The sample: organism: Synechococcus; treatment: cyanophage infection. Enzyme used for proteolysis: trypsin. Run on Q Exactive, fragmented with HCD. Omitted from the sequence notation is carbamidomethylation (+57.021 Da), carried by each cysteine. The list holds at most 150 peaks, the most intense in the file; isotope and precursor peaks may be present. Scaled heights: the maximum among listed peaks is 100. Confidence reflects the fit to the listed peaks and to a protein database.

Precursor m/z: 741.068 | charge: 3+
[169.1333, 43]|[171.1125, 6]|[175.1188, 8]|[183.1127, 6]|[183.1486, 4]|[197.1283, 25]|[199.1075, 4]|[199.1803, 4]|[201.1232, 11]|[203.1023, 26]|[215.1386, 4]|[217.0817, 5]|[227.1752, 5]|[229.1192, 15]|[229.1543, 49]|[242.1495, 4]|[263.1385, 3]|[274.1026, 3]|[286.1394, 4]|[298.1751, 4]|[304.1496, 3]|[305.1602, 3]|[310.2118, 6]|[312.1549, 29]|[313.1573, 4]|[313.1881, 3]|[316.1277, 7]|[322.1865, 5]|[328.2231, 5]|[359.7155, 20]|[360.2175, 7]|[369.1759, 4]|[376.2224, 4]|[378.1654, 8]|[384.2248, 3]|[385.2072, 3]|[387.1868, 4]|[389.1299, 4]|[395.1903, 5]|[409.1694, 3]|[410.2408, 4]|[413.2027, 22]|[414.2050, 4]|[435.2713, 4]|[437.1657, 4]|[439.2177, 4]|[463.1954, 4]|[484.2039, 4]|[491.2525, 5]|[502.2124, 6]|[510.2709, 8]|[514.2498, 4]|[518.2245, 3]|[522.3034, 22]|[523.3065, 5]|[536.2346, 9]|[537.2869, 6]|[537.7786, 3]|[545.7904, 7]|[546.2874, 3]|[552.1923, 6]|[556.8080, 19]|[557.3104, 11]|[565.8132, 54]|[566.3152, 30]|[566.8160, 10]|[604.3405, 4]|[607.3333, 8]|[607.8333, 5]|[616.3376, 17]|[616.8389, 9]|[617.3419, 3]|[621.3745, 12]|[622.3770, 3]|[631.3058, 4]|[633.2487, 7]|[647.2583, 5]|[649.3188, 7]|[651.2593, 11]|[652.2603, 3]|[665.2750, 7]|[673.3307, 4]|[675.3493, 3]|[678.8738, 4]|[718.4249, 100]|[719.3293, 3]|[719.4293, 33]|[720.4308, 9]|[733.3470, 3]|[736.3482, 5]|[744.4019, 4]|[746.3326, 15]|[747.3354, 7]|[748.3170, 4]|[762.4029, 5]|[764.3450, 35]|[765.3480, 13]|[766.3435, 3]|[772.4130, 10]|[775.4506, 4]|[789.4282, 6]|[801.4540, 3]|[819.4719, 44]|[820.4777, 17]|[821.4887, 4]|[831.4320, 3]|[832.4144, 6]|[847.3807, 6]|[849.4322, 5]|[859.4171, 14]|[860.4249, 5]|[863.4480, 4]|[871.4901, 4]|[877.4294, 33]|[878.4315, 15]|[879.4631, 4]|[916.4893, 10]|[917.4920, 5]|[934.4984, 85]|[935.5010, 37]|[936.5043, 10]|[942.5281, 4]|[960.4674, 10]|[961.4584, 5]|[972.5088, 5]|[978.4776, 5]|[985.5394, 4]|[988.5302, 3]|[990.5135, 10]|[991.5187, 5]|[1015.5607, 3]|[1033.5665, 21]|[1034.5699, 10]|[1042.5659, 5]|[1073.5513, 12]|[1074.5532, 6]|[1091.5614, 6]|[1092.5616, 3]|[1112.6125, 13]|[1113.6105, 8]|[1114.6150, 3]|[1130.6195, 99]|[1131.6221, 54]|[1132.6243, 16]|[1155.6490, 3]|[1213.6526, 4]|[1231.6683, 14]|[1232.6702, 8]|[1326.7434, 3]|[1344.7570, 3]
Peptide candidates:
1. LDGTDYVLLTPVDTPVSLFR 90%
Calculated monoisotopic mass: 2220.1678 Da; Matched intensity: 80%; Bond coverage: 18 of 19; Measured neutral mass: 2220.182 Da
Matched peaks: 175.1188 -> y1; 322.1865 -> y2; 435.2713 -> y3; 522.3034 -> y4; 621.3745 -> y5; 718.4249 -> y6; 359.7155 -> y6^2; 819.4719 -> y7; 410.2408 -> y7^2; 934.4984 -> y8; 1033.5665 -> y9; 1130.6195 -> y10; 565.8132 -> y10^2; 1231.6683 -> y11; 616.3376 -> y11^2; 1344.7570 -> y12; 229.1192 -> b2; 286.1394 -> b3; 387.1868 -> b4; 502.2124 -> b5; 665.2750 -> b6; 764.3450 -> b7; 877.4294 -> b8; 990.5135 -> b9; 1091.5614 -> b10; 305.1602 -> y2-NH3; 604.3405 -> y5-NH3; 801.4540 -> y7-H2O; 916.4893 -> y8-H2O; 1015.5607 -> y9-H2O; 1112.6125 -> y10-H2O; 556.8080 -> y10-H2O^2; 1213.6526 -> y11-H2O; 607.3333 -> y11-H2O^2; 1326.7434 -> y12-H2O; 988.5302 -> y18-NH3^2; 369.1759 -> b4-H2O; 484.2039 -> b5-H2O; 746.3326 -> b7-H2O; 859.4171 -> b8-H2O; 972.5088 -> b9-H2O; 1073.5513 -> b10-H2O; 201.1232 -> a2; 736.3482 -> a7; 849.4322 -> a8; 169.1333 -> int(PV-CO); 171.1125 -> int(TP-CO); 197.1283 -> int(PV); 199.1075 -> int(TP); 199.1803 -> int(LL-CO); 215.1386 -> int(LT); 217.0817 -> int(TD); 227.1752 -> int(LL); 263.1385 -> int(YV); 274.1026 -> int(DGT); 298.1751 -> int(TPV); 310.2118 -> int(LLT-H2O); 312.1549 -> int(PVD); 328.2231 -> int(LLT); 376.2224 -> int(YVL); 378.1654 -> int(DYV); 385.2072 -> int(TPVS); 389.1299 -> int(DGTD); 413.2027 -> int(TPVD); 437.1657 -> int(GTDY); 491.2525 -> int(DYVL); 313.1573 -> int(PVD) isotope; 360.2175 -> y6^2 isotope; 414.2050 -> int(TPVD) isotope; 523.3065 -> y4 isotope; 557.3104 -> y10-H2O^2 isotope; 566.3152 -> y10^2 isotope; 566.8160 -> y10^2 2nd isotope; 607.8333 -> y11-H2O^2 isotope; 616.8389 -> y11^2 isotope; 617.3419 -> y11^2 2nd isotope; 622.3770 -> y5 isotope; 719.4293 -> y6 isotope; 720.4308 -> y6 2nd isotope; 747.3354 -> b7-H2O isotope; 765.3480 -> b7 isotope; 820.4777 -> y7 isotope; 860.4249 -> b8-H2O isotope; 878.4315 -> b8 isotope; 917.4920 -> y8-H2O isotope; 935.5010 -> y8 isotope; 936.5043 -> y8 2nd isotope; 991.5187 -> b9 isotope; 1034.5699 -> y9 isotope; 1074.5532 -> b10-H2O isotope; 1092.5616 -> b10 isotope; 1113.6105 -> y10-H2O isotope; 1114.6150 -> y10-H2O 2nd isotope; 1131.6221 -> y10 isotope; 1132.6243 -> y10 2nd isotope; 1232.6702 -> y11 isotope